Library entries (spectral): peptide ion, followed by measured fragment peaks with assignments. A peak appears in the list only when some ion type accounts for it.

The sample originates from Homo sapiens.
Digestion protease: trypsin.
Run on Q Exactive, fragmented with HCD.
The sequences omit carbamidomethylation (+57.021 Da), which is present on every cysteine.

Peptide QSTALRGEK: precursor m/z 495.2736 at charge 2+
129.103 33 y_1-H2O
130.087 16 y_1-NH3
147.114 14 y_1
198.090 9 b_2-H2O
422.225 11 b_8++
486.270 70 parent-H2O++
486.765 100 parent-NH3++
489.282 17 y_4
602.362 14 y_5
673.403 17 y_6
774.450 29 y_7
861.491 18 y_8
Posterior probability: 99%

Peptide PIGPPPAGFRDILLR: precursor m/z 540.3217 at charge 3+
120.082 2 F immonium
127.087 6 internal GP-CO
155.083 5 internal GP
175.120 8 y_1
183.150 46 a_2
211.146 7 b_2
268.168 4 b_3
451.268 3 y_12+++
514.379 7 y_4
579.348 5 y_10++
619.362 4 y_11-NH3++
627.874 12 y_11++
629.408 2 y_5
667.891 2 y_12-NH3++
676.400 15 y_12++
696.402 3 y_13-NH3++
704.911 100 y_13++
761.454 25 y_14++
1157.683 2 y_10
1237.707 5 y_11-NH3
1254.741 2 y_11
Posterior probability: 99%

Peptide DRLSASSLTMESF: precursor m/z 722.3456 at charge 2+
120.082 100 F immonium
166.087 23 y_1
253.121 24 y_2
457.245 12 b_9-H2O++
717.362 12 b_7
830.442 22 b_8
913.478 26 b_9-H2O
931.486 30 b_9
1034.542 10 a_10
1062.540 26 b_10
1191.557 26 b_11
Posterior probability: 99%